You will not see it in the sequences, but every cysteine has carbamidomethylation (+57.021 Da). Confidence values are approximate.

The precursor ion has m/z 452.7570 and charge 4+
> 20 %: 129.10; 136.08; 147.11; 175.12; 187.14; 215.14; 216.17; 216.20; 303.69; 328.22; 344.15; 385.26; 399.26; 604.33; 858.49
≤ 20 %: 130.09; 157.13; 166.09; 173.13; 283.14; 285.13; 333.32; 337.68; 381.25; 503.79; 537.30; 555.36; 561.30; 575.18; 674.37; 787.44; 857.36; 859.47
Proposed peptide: TLIALQYFALHFKDK
P(correct): 0.99
PTMs: none
Calculated monoisotopic mass: 1807.0032 Da
Mass error: -2.4 ppm
Matched intensity: 58%
Bonds covered: 8 of 14
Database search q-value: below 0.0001
From protein: NUDIX hydrolase (IGS65_000590, A0AAX1K2M3)
Labelled peaks: 147.11 [y(1)+]; 537.30 [y(4)+]; 674.37 [y(5)+]; 337.68 [y(5)++]; 787.44 [y(6)+]; 858.49 [y(7)+]; 215.14 [b(2)+]; 328.22 [b(3)+]; 399.26 [b(4)+]; 129.10 [y(1)-H2O+]; 130.09 [y(1)-NH3+]; 381.25 [b(4)-H2O+]; 187.14 [a(2)+]; 285.13 [internal HF]; 136.08 [Imm-Y]

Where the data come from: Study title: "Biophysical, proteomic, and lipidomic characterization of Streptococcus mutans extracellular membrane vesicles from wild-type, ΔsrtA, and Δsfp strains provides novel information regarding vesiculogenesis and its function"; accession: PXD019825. In terms of species, the sample is from Streptococcus mutans serotype C. Sample details: material: cytoplasmic membrane; medium: Terleckyj defined medium; genotype: wild type. Digest: trypsin. Instrument | Q Exactive HF.